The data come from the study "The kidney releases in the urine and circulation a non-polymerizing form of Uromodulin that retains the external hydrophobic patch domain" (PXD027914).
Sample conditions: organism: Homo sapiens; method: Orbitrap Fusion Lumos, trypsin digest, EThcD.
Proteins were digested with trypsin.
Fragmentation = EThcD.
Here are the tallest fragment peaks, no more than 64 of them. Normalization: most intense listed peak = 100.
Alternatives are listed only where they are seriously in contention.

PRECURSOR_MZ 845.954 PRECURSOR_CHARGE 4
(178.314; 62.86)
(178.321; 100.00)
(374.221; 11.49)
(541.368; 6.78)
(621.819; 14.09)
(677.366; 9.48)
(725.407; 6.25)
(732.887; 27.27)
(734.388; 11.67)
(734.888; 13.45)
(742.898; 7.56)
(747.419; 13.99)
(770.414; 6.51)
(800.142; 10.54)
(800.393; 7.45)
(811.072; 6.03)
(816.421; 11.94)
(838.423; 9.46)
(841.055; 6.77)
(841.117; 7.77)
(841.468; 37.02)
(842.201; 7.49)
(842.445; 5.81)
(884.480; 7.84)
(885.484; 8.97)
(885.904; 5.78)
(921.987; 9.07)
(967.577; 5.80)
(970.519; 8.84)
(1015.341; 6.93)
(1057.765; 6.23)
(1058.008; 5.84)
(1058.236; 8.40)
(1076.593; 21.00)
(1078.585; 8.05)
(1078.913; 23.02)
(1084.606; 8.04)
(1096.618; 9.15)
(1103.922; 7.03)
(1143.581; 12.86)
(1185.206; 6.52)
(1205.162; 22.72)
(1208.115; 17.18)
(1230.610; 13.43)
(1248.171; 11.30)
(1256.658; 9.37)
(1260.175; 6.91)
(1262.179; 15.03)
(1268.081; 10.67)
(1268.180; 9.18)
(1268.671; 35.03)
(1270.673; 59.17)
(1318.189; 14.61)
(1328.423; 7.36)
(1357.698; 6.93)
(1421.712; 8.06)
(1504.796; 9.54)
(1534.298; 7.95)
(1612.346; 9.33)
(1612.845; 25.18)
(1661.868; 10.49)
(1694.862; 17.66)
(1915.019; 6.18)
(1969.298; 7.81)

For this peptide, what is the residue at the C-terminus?
R, that is, arginine.

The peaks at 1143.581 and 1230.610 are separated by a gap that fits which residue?
That is a gap of 87.029, so it matches serine (S) (residue mass 87.032).

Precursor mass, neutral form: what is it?
Mass (neutral) 3379.787 Da, computed as (m/z − 1.00728) × 4.

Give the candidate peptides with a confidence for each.
MKPYPIHC(cam)VSIVIPVYNEQESLPELLRR (secure, 99%)

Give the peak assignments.
c3: 374.221
z4: 541.368
z11 2+: 677.366
z12 2+: 734.388
z12 2+ M+1: 734.888
c6: 747.419
c7: 884.480
y15 2+: 921.987
z8: 967.577
z16 2+: 970.519
z18 2+: 1076.593
z27 3+: 1078.585
z27 3+ M+1: 1078.913
y18 2+: 1084.606
z9: 1096.618
c9: 1143.581
c20 2+: 1208.115
c10: 1230.610
z22 2+: 1318.189
z25 2+: 1504.796
c26 2+: 1534.298
c27 2+: 1612.346
c27 2+ M+1: 1612.845
c16: 1915.019

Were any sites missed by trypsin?
Yes, 1: after R27.

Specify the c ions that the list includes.
c3, c6, c7, c9, c10, c16, c20, c26 and c27.

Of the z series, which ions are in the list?
z4, z8, z9, z11, z12, z16, z18, z22, z25 and z27.

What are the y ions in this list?
y15 and y18.